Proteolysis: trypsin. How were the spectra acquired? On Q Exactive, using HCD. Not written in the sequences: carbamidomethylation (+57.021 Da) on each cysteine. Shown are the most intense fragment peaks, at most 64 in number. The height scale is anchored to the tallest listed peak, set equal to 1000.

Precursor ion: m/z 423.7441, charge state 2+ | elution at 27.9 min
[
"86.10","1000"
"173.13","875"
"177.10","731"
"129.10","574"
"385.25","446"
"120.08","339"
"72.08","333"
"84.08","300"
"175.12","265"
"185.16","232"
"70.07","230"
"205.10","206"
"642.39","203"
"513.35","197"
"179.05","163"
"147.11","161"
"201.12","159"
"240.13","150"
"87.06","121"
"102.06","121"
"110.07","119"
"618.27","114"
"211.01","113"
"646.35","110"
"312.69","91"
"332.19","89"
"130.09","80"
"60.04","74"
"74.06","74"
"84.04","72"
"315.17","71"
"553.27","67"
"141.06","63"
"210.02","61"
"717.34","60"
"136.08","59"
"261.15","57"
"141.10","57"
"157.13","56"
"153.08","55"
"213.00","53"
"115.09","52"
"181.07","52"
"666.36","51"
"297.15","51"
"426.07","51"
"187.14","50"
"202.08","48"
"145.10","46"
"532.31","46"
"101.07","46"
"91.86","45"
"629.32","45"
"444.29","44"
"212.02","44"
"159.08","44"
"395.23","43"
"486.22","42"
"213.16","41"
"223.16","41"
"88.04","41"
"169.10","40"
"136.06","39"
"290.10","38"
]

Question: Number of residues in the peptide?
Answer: 7 residues.

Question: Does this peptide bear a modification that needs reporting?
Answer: None.

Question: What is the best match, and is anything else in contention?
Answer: GFEKPIR (98%)

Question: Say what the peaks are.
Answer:
86.10  immonium L/I
177.10  a2
385.25  y3
120.08  immonium F
84.08  immonium K-17
175.12  y1
70.07  immonium P
205.10  b2
642.39  y5
513.35  y4
102.06  immonium E
312.69  y5-18^2+
84.04  immonium E-18
395.23  y6^2+

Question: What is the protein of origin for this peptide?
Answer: Imidazole glycerol phosphate synthase hisHF (HIS7, P33734), residues 64 to 70.

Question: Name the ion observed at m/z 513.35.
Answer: The ion y4 accounts for m/z 513.35: the last 4 residues (KPIR), charge 1+.

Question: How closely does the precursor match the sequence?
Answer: The theoretical value, m/z 423.7452, yields a relative error of -2.7 ppm.